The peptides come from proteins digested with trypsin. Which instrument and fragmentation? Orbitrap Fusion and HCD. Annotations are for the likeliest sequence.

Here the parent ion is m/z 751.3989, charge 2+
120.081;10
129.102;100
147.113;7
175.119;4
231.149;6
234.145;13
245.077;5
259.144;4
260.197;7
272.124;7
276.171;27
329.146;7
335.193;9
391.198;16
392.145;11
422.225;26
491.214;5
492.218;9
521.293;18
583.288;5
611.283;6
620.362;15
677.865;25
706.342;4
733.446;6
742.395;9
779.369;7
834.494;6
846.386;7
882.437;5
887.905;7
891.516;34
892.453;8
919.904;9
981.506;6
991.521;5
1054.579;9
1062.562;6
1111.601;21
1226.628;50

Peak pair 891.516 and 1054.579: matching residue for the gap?
Here the gap is 163.063, a match for tyrosine (Y) with its residue mass of 163.063.

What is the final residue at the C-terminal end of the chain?
K, that is, lysine.

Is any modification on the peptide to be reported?
Yes. Reportable: deamidation on N3.

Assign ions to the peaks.
120.081: immonium F | 129.102: y1-18 | 147.113: y1 | 234.145: y2 | 259.144: b2-17 | 276.171: b2 | 335.193: y3 | 391.198: b3 | 422.225: y4 | 521.293: y5 | 583.288: a5 | 611.283: b5 | 620.362: y6 | 677.865: y13^2 | 733.446: y7 | 742.395: parent-18^2 | 834.494: y8 | 882.437: b8 | 891.516: y9 | 981.506: b9 | 1054.579: y10 | 1062.562: b10-18 | 1111.601: y11 | 1226.628: y12

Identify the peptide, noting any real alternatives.
FKN(+0.98)GYGTIVVSTSK
Confidence: 99%

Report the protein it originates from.
Small ribosomal subunit protein uS8 (rpsH, A0AA86AQM2, Sulfurospirillum multivorans), residues 96 to 109.